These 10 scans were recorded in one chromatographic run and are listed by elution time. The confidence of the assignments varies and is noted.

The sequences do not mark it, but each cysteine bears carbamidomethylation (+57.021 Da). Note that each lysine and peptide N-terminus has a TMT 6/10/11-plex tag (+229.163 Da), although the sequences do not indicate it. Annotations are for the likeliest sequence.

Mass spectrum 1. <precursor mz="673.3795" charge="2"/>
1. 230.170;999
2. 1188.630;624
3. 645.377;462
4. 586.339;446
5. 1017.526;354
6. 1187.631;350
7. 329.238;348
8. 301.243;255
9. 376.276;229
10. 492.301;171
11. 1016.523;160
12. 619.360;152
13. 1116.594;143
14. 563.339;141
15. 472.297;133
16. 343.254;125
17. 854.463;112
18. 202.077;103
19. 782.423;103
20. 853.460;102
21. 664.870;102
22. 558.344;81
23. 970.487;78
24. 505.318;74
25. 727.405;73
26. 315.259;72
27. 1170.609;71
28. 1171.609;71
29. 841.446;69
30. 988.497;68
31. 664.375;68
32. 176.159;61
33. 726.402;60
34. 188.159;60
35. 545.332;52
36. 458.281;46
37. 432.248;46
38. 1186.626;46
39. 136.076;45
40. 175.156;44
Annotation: 376.276 is y1+ | 505.318 is y2+ | 619.360 is y3+ | 782.423 is y4+ | 853.460 is y5+ | 1016.523 is y6+ | 329.238 is b1+ | 492.301 is b2+ | 563.339 is b3+ | 726.402 is b4+ | 545.332 is b3-H2O+ | 301.243 is a1+ | 136.076 is immonium Y | 230.170 is tag ion | 727.405 is b4+ isotope | 854.463 is y5+ isotope | 1017.526 is y6+ isotope
Peptide candidates: {"VYAYNEK with an M+1 precursor": "90%"}
Formula: C57[13C]8H99N11[15N]2O17
Calculated monoisotopic mass: 1343.7491 Da
Bonds covered: 6 of 6

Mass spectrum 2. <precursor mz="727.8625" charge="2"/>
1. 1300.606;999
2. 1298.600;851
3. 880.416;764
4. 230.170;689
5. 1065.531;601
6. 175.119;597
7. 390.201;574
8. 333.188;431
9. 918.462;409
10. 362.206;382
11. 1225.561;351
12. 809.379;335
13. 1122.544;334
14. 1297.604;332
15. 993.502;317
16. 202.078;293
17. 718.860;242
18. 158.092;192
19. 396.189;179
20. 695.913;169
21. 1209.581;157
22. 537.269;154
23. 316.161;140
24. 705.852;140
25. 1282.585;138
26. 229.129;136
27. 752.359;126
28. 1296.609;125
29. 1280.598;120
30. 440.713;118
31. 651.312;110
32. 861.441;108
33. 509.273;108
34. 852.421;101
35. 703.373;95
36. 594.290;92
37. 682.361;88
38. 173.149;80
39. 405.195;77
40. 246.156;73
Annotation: 175.119 is y1+ | 246.156 is y2+ | 333.188 is y3+ | 703.373 is y7+ | 861.441 is y9+ | 918.462 is y10+ | 1065.531 is y11+ | 390.201 is b1+ | 537.269 is b2+ | 594.290 is b3+ | 651.312 is b4+ | 752.359 is b5+ | 809.379 is b6+ | 880.416 is b7+ | 993.502 is b8+ | 1122.544 is b9+ | 1209.581 is b10+ | 158.092 is y1-NH3+ | 229.129 is y2-NH3+ | 316.161 is y3-NH3+ | 362.206 is a1+ | 509.273 is a2+ | 852.421 is a7+ | 718.860 is precursor-H2O++ | 230.170 is tag ion
Peptide candidates: {"CFGGTGALESAR": "90%"}
Formula: C58[13C]4H100N17[15N]O20S
Calculated monoisotopic mass: 1453.7187 Da
Precursor mass error: -5.6 ppm
Bonds covered: 11 of 11

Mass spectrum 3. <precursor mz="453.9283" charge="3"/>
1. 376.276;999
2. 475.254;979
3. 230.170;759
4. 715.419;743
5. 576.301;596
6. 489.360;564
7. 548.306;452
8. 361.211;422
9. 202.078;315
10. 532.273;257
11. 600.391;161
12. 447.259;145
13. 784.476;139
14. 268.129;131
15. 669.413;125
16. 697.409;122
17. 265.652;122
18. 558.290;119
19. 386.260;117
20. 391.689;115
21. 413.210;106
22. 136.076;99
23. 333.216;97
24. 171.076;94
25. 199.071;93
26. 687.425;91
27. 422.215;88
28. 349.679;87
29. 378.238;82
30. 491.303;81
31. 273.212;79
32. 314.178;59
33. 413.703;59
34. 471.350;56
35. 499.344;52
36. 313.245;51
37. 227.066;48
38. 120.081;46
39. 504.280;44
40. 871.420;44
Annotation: 376.276 is y1+ | 489.360 is y2+ | 687.425 is y4+ | 784.476 is y5+ | 361.211 is b1+ | 475.254 is b2+ | 576.301 is b3+ | 871.420 is b6+ | 471.350 is y2-H2O+ | 600.391 is y3-H2O+ | 669.413 is y4-H2O+ | 558.290 is b3-H2O+ | 333.216 is a1+ | 447.259 is a2+ | 548.306 is a3+ | 171.076 is internal S[Dehydrated]E-CO | 199.071 is internal S[Dehydrated]E | 268.129 is internal TPS[Dehydrated] | 230.170 is tag ion
Peptide candidates: {"MNTPS[Dehydrated]ELK": "45%", "MNTPSE[Dehydrated]LK": "45%"}

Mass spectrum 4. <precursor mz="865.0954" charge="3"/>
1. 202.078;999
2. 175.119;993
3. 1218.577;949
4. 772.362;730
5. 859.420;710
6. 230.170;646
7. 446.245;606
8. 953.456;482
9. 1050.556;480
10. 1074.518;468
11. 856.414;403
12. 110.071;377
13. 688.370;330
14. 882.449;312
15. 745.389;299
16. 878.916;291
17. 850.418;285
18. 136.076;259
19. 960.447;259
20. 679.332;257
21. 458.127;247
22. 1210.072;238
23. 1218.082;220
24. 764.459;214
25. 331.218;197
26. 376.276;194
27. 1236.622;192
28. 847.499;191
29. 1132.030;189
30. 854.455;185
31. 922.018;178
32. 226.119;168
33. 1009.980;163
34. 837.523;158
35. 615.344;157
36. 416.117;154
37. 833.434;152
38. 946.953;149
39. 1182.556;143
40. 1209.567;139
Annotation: 175.119 is y1+ | 1050.556 is y9+ | 1236.622 is y11+ | 856.414 is y15++ | 953.456 is y17++ | 1074.518 is y19++ | 1132.030 is y20++ | 331.218 is b1+ | 446.245 is b2+ | 688.370 is b4+ | 745.389 is b5+ | 882.449 is b6+ | 679.332 is b10++ | 772.362 is b12++ | 878.916 is b14++ | 960.447 is b15++ | 1009.980 is b16++ | 1210.072 is b20++ | 854.455 is a6+ | 859.420 is precursor-NH3+++ | 226.119 is internal PQ | 110.071 is immonium H | 136.076 is immonium Y | 230.170 is tag ion
Peptide candidates: {"TDLEGHPQVEADVNYVVATER with a sodium ion in place of a proton (+21.982 Da); the site is not settled": "90%"}

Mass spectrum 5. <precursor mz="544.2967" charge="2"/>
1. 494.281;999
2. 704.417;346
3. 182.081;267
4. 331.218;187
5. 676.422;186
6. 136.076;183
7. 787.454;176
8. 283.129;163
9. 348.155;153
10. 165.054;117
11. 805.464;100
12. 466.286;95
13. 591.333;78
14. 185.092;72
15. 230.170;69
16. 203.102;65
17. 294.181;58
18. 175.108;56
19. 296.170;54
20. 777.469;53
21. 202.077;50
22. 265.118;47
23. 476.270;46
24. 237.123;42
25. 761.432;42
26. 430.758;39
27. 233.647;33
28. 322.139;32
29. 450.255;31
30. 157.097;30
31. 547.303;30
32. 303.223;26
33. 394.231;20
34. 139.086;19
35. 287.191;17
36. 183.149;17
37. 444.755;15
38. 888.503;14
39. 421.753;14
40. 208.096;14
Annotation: 182.081 is y1+ | 283.129 is y2+ | 331.218 is b1+ | 494.281 is b2+ | 591.333 is b3+ | 704.417 is b4+ | 805.464 is b5+ | 265.118 is y2-H2O+ | 476.270 is b2-H2O+ | 787.454 is b5-H2O+ | 888.503 is b6-H2O+ | 303.223 is a1+ | 466.286 is a2+ | 676.422 is a4+ | 777.469 is a5+ | 175.108 is internal TT-CO | 185.092 is internal TT-H2O | 203.102 is internal TT | 136.076 is immonium Y | 230.170 is tag ion
Peptide candidates: {"TYPLTTY": "99%"}
Formula: C49[13C]4H79N8[15N]O15
Calculated monoisotopic mass: 1086.5800 Da
Precursor mass error: -1.1 ppm
Bonds covered: 6 of 6

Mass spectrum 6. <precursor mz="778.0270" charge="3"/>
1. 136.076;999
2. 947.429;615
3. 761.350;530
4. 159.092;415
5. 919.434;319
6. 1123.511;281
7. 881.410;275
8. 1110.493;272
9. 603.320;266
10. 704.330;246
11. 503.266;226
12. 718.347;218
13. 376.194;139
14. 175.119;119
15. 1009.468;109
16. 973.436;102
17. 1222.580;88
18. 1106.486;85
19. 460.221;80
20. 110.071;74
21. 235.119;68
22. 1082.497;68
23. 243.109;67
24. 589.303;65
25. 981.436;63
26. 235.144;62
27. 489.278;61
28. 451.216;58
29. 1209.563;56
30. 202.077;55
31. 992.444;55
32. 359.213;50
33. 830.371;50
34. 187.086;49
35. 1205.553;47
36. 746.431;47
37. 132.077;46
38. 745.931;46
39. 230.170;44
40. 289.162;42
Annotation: 175.119 is y1+ | 289.162 is y2+ | 376.194 is y3+ | 489.278 is y4+ | 603.320 is y5+ | 718.347 is y6+ | 881.410 is y7+ | 1009.468 is y8+ | 1123.511 is y9+ | 1222.580 is y10+ | 359.213 is b1+ | 589.303 is b3+ | 704.330 is b4+ | 761.350 is b5+ | 947.429 is b6+ | 1110.493 is b7+ | 1209.563 is b8+ | 992.444 is y8-NH3+ | 1106.486 is y9-NH3+ | 1205.553 is y10-NH3+ | 919.434 is a6+ | 1082.497 is a7+ | 243.109 is internal NQ | 136.076 is immonium Y | 159.092 is immonium W | 230.170 is tag ion
Peptide candidates: {"ETEN[Deamidated]GWYVNQYDNLSNR": "99%"}
Formula: C98[13C]4H147N26[15N]O36
Calculated monoisotopic mass: 2331.0607 Da
Precursor mass error: -0.6 ppm
Bonds covered: 15 of 16

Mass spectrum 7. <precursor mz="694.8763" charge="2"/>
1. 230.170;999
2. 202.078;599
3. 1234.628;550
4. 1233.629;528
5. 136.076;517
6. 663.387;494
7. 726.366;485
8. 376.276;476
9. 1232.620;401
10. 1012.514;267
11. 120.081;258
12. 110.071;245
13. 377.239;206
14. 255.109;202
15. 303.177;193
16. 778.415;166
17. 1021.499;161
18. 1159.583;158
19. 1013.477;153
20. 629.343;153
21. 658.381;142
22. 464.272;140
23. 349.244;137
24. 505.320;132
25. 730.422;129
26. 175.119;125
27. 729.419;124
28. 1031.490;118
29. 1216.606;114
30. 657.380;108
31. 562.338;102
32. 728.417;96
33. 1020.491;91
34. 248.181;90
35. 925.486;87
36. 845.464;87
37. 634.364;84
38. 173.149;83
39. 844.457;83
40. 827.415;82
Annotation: 376.276 is y1+ | 505.320 is y2+ | 562.338 is y3+ | 663.387 is y4+ | 778.415 is y5+ | 925.486 is y6+ | 1012.514 is y7+ | 377.239 is b1+ | 464.272 is b2+ | 726.366 is b4+ | 827.415 is b5+ | 1013.477 is b7+ | 349.244 is a1+ | 120.081 is immonium F | 230.170 is tag ion
Peptide candidates: {"FSFDTGEK": "99%"}
Formula: C58[13C]8H99N11[15N]2O19
Calculated monoisotopic mass: 1387.7389 Da
Precursor mass error: -0.6 ppm
Bonds covered: 7 of 7

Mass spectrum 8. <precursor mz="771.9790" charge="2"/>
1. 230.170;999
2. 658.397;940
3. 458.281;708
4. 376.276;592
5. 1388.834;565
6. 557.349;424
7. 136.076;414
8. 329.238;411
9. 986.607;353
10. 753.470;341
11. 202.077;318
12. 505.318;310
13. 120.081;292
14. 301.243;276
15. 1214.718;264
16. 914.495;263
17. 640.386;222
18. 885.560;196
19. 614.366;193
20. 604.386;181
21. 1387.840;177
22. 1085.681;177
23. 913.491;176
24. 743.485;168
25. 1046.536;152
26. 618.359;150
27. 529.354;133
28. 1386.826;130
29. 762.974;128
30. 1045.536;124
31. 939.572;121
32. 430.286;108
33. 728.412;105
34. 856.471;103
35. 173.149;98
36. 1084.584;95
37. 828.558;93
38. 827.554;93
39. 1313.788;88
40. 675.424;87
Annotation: 376.276 is y1+ | 505.318 is y2+ | 604.386 is y3+ | 675.424 is y4+ | 885.560 is y6+ | 986.607 is y7+ | 1085.681 is y8+ | 1214.718 is y9+ | 329.238 is b1+ | 458.281 is b2+ | 557.349 is b3+ | 658.397 is b4+ | 939.572 is b7+ | 640.386 is b4-H2O+ | 753.470 is b5-H2O+ | 301.243 is a1+ | 430.286 is a2+ | 529.354 is a3+ | 762.974 is precursor-H2O++ | 230.170 is tag ion
Peptide candidates: {"VEVTIPAVEK": "99%"}
Formula: C65[13C]8H125N13[15N]2O20
Calculated monoisotopic mass: 1541.9434 Da
Precursor mass error: +0.0 ppm
Bonds covered: 8 of 9

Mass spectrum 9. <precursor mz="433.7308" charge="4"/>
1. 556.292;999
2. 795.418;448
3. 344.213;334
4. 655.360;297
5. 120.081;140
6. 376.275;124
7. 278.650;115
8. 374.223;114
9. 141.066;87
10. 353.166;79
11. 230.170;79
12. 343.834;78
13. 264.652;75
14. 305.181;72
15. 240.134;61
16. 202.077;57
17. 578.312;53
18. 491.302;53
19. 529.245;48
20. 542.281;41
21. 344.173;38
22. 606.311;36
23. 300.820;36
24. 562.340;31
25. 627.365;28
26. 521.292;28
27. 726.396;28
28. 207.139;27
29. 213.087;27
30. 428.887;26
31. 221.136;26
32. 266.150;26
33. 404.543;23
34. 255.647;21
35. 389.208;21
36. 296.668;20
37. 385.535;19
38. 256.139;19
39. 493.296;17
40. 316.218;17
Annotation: 376.275 is y1+ | 491.302 is y2+ | 562.340 is y3+ | 542.281 is y8++ | 606.311 is y10++ | 374.223 is b2+ | 521.292 is b3+ | 578.312 is b4+ | 493.296 is a3+ | 120.081 is immonium F | 230.170 is tag ion
Peptide candidates: {"SGFGAGLAELADK and a calcium ion in place of two protons (+37.947 Da), position not fixed by the fragments": "90%"}

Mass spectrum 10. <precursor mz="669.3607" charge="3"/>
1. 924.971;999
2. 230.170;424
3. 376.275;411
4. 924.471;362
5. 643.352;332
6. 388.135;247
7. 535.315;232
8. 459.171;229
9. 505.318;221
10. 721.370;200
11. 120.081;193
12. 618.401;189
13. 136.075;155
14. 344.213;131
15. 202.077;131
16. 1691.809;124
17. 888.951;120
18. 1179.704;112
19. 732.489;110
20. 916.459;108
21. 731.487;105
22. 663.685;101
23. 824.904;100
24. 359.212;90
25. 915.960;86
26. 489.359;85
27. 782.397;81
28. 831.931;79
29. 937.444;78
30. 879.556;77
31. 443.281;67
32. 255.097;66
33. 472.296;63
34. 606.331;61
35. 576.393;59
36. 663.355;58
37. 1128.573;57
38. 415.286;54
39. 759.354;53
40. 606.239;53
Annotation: -
Peptide candidates: no confident match

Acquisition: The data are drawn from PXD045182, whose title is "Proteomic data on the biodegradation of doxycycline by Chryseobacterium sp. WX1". Source organism: Chryseobacterium sp. P567. Experimental condition: strain: WX1; material: cells; time: 24 h; medium: doxycycline degradation medium. Protease used: trypsin. For these measurements the instrument was Orbitrap Exploris 480 and fragmentation was done by HCD.